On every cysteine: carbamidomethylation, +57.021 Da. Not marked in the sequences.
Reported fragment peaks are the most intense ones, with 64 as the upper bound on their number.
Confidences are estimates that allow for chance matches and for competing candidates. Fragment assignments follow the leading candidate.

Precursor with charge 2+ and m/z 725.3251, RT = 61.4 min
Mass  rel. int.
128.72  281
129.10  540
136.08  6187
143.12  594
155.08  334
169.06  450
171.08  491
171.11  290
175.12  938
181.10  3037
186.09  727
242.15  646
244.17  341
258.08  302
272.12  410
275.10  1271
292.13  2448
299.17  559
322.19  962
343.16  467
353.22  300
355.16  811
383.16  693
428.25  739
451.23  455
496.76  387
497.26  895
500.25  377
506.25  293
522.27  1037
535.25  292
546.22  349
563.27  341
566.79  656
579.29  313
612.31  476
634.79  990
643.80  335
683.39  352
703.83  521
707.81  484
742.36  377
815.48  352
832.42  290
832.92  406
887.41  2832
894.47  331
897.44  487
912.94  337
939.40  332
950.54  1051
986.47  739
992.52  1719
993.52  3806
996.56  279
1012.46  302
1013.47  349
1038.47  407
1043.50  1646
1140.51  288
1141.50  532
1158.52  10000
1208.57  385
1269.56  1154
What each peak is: 1158.52: y9, 136.08: immonium Y, 887.41: y6, 292.13: b2, 1043.50: y8, 275.10: b2-17, 1269.56: y10-17, 522.27: y4, 634.79: y10-18^2, 322.19: y2, 175.12: y1, 986.47: y7, 1141.50: y9-17, 451.23: y3, 272.12: internal-DGV, 546.22: b5-17, 643.80: y10^2, 1140.51: y9-18
Rank 1: YQDGVYW(+15.99)AEFR (confidence 0.75)
Measured neutral mass: 1448.636 Da

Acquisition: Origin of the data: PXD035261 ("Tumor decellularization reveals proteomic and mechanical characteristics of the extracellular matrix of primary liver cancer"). The sample was prepared from Homo sapiens. The study characterizes the extracellular matrix of primary liver cancers (hepatocellular carcinoma and cholangiocarcinoma) by decellularizing tumor and adjacent liver tissue and profiling the matrix proteome, alongside mechanical testing. Tumor and adjacent non-tumor matrix scaffolds from patients were analyzed by label-free proteomics, some with repeat injections. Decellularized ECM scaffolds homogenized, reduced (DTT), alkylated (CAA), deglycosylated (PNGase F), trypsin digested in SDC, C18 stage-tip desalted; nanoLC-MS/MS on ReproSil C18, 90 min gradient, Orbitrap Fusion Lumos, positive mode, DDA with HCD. Enzymatic digestion was performed using trypsin. Mass spectrometer Orbitrap Fusion Lumos, fragmentation HCD.